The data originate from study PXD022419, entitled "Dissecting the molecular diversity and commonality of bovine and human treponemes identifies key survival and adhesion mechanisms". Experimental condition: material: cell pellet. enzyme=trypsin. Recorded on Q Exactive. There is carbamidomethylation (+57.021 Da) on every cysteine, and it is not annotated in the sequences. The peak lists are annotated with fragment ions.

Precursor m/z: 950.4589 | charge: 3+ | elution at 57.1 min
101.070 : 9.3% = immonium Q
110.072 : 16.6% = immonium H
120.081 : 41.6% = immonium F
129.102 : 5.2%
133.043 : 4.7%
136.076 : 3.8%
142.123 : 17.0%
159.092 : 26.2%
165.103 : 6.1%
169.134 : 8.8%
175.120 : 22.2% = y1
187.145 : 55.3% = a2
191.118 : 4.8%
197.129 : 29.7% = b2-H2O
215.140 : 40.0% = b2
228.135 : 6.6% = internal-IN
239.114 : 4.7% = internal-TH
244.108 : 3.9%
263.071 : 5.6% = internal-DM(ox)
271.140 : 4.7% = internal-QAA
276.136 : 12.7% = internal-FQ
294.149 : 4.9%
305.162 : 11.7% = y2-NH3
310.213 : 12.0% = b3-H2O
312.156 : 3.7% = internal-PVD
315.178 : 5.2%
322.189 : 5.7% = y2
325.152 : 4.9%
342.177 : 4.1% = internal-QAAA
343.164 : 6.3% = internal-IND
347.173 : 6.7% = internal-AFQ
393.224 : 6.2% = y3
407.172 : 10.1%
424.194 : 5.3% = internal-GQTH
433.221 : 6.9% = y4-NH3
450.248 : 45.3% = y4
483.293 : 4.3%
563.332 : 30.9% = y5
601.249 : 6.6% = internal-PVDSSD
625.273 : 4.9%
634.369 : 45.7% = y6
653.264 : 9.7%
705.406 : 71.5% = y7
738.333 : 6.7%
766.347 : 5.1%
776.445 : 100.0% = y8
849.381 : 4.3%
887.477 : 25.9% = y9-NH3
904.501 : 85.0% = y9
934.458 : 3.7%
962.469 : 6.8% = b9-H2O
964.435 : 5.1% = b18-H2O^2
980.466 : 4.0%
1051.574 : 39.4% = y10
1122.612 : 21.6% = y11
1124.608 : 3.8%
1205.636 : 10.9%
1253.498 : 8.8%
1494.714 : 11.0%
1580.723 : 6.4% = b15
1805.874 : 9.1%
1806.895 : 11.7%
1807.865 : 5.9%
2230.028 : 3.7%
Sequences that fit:
- ITINDGQTHPVDSSDM(ox)AFQAAAIGAFR [99%]
Elemental formula: C122H189N35O42S
Precursor error: +3.5 ppm
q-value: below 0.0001
From protein: Elongation factor G (fusA, A0AA87NRK8)
Residues: 560-586
Neutral mass: 2848.355 Da
Order not shown by the fragments: I1-T2, I3-D15